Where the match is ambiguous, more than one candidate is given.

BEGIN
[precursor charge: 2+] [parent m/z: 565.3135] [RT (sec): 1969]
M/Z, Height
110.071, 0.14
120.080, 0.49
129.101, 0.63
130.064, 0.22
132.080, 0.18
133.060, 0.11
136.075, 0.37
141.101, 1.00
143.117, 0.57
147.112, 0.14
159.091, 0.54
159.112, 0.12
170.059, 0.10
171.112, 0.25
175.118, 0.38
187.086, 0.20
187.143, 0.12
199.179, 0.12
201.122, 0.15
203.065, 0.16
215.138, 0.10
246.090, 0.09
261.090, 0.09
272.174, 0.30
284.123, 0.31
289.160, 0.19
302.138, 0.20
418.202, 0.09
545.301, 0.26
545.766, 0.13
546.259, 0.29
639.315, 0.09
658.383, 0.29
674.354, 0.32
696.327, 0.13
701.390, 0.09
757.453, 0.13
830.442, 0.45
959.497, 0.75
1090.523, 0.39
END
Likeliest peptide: AVSDVLGIAER - 0.99
Modifications: none | Precursor mass error: -1.3 ppm | Bond coverage: 5 of 10 | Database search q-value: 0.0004 | Residues the ladder does not order: A1-V2, S3-D4, G7-E10
Marked peaks:
175.118 → y1
545.301 → y5
658.383 → y6
757.453 → y7
171.112 → b2
143.117 → a2
Another precursor seems to contribute: LWDSVMEGVKQENR (3+, m/z 564.28): y2 289.160, y3 418.202, y4 546.259, y5 674.354, y7 830.442, y9 1090.523

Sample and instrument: Experimental condition: organism: human gut metagenome; material: feces (ex vivo cultured gut microbiota). The protease here was trypsin. Data were collected with HCD fragmentation on Orbitrap Exploris 480.